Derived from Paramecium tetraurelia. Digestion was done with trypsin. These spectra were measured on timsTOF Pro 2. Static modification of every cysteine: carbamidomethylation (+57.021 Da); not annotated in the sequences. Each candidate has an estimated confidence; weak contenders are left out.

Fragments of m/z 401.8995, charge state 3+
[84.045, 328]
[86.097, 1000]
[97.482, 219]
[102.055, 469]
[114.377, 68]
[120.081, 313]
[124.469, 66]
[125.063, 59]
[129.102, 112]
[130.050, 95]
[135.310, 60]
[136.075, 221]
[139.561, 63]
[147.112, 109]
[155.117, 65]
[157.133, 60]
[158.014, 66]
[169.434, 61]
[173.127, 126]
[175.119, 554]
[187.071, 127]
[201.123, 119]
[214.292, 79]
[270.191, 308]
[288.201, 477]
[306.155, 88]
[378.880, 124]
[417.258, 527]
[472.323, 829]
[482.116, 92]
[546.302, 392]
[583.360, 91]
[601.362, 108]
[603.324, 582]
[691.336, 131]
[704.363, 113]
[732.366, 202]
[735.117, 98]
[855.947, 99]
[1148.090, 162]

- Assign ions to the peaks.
  86.097 = Imm-L/I, 472.323 = y4, 603.324 = b5, 175.119 = y1, 417.258 = b3, 288.201 = y2, 102.055 = Imm-E, 546.302 = b4, 84.045 = Imm-E-H2O, 120.081 = Imm-F, 270.191 = b2, 732.366 = b6, 187.071 = internal EG, 601.362 = y5, 583.360 = y5-H2O

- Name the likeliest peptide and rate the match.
  RLFEGEALIR
ID confidence: 0.99

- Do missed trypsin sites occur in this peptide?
  missed=1; after R1.

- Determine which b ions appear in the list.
  b2, b3, b4, b5 and b6.